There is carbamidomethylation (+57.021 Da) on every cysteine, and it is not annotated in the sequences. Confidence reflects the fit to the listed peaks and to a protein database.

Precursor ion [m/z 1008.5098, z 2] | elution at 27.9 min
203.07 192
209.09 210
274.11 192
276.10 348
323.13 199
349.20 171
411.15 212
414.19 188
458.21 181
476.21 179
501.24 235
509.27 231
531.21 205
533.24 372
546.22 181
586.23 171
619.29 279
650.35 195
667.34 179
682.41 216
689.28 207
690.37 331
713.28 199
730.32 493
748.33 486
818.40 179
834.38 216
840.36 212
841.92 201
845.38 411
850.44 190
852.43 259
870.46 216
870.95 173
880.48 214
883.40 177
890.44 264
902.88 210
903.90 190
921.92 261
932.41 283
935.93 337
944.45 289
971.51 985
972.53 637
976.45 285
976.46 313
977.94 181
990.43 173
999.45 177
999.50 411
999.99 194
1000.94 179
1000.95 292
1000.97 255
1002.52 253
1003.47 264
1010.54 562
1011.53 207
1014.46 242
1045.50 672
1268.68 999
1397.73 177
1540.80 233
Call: M[Oxidation]QSLGSQPSLPESEILQR
Estimated probability: 90%
Modified residues: oxidation on M1
Elemental formula: C84H142N24O31S
Monoisotopic mass: 2014.9994 Da
Mass error: +2.8 ppm
Bonds covered: 7 of 17
Precursor neutral mass: 2015.005 Da
Stretches of unproven order: M1-Q2, S3-L4, S6-Q7, P11-R18
Matched peaks: 971.51 [y8] | 1268.68 [y11] | 1540.80 [y14] | 870.95 [y16^2] | 276.10 [b2] | 476.21 [b4] | 533.24 [b5] | 748.33 [b7] | 845.38 [b8] | 932.41 [b9] | 1045.50 [b10] | 458.21 [b4-H2O] | 730.32 [b7-H2O] | 999.50 [precursor-H2O^2] | 999.99 [precursor-NH3^2]

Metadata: Biological source: Mus musculus. Experimental condition: material: spleen macrophages; health: beta-thalassemia; genotype: Hbbth3/+ (heterozygous beta1/beta2 globin deletion). The protein sample was treated with trypsin for digestion. Measured on timsTOF Pro 2.